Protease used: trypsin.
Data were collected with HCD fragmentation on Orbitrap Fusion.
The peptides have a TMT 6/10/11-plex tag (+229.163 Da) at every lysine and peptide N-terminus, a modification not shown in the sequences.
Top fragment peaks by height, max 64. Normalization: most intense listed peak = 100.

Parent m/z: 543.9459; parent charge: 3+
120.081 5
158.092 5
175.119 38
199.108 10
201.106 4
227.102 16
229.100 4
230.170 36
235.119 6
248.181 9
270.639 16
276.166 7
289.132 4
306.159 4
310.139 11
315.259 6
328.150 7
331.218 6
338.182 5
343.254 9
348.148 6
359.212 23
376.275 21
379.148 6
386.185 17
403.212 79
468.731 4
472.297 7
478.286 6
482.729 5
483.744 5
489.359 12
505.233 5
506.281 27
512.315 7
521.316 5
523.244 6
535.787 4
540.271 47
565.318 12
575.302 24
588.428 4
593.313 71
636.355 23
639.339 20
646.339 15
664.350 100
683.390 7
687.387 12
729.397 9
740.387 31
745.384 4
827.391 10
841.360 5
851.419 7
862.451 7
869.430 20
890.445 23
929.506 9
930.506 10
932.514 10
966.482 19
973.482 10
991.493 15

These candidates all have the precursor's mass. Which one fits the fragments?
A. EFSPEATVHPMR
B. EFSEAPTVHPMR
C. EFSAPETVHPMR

Choose C, EFSAPETVHPMR.

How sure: 0.99
Interpreted peaks: 175.119 -> y1, 306.159 -> y2, 403.212 -> y3, 540.271 -> y4, 270.639 -> y4(2+), 639.339 -> y5, 740.387 -> y6, 869.430 -> y7, 966.482 -> y8, 483.744 -> y8(2+), 359.212 -> b1, 506.281 -> b2, 593.313 -> b3, 664.350 -> b4, 890.445 -> b6, 991.493 -> b7, 158.092 -> y1-17, 289.132 -> y2-17, 386.185 -> y3-17, 523.244 -> y4-17, 851.419 -> y7-18, 575.302 -> b3-18, 646.339 -> b4-18, 973.482 -> b7-18, 331.218 -> a1, 478.286 -> a2, 565.318 -> a3, 636.355 -> a4, 862.451 -> a6, 199.108 -> int PE-28, 201.106 -> int PM-28, 227.102 -> int PE, 229.100 -> int PM, 235.119 -> int HP, 310.139 -> int PET-18, 328.150 -> int PET, 338.182 -> int TVH, 120.081 -> imm(F), 230.170 -> intact tag